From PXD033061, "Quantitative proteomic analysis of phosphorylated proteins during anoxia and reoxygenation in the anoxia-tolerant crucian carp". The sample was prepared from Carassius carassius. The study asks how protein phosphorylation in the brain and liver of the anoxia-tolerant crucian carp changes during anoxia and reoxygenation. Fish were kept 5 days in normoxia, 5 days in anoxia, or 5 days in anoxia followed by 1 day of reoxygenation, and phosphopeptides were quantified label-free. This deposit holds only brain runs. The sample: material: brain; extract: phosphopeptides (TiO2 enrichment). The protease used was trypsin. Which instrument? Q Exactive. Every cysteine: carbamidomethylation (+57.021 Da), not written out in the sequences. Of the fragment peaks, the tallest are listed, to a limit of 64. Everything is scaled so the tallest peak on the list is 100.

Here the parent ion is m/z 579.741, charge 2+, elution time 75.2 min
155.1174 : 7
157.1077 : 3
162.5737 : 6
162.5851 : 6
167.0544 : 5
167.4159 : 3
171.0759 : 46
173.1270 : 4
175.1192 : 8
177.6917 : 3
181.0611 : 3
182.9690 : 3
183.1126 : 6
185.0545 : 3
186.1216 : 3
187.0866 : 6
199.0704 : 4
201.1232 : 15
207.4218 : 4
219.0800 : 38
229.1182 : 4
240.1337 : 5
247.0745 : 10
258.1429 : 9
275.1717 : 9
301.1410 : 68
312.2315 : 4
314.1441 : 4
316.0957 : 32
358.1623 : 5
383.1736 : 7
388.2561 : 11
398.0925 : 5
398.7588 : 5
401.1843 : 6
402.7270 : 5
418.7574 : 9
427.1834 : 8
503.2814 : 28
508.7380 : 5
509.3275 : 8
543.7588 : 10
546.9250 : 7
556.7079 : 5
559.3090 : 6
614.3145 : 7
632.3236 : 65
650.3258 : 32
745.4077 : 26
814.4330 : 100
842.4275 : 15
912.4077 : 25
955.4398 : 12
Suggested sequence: DMS[+79.9663]LEDIQK (firm, 99%)
Molecular formula: C44H76N11O21PS | Bonds covered: 6 of 8 | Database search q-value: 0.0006 | Precursor neutral mass: 1157.467 Da | Stretches of unproven order: D1-M2, Q8-K9
Peak identities:
155.1174 : 7 n/a
157.1077 : 3 n/a
162.5737 : 6 n/a
162.5851 : 6 n/a
167.0544 : 5 n/a
167.4159 : 3 n/a
171.0759 : 46 n/a
173.1270 : 4 n/a
175.1192 : 8 n/a
177.6917 : 3 n/a
181.0611 : 3 n/a
182.9690 : 3 n/a
183.1126 : 6 n/a
185.0545 : 3 n/a
186.1216 : 3 n/a
187.0866 : 6 n/a
199.0704 : 4 n/a
201.1232 : 15 internal DI-CO
207.4218 : 4 n/a
219.0800 : 38 a2
229.1182 : 4 internal DI
240.1337 : 5 n/a
247.0745 : 10 b2
258.1429 : 9 y2-NH3
275.1717 : 9 y2
301.1410 : 68 n/a
312.2315 : 4 n/a
314.1441 : 4 n/a
316.0957 : 32 b3-H3PO4
358.1623 : 5 internal LED
383.1736 : 7 n/a
388.2561 : 11 y3
398.0925 : 5 n/a
398.7588 : 5 n/a
401.1843 : 6 n/a
402.7270 : 5 n/a
418.7574 : 9 n/a
427.1834 : 8 n/a
503.2814 : 28 y4
508.7380 : 5 n/a
509.3275 : 8 n/a
543.7588 : 10 n/a
546.9250 : 7 n/a
556.7079 : 5 n/a
559.3090 : 6 n/a
614.3145 : 7 y5-H2O
632.3236 : 65 y5
650.3258 : 32 n/a
745.4077 : 26 y6
814.4330 : 100 y7-H3PO4
842.4275 : 15 n/a
912.4077 : 25 y7
955.4398 : 12 n/a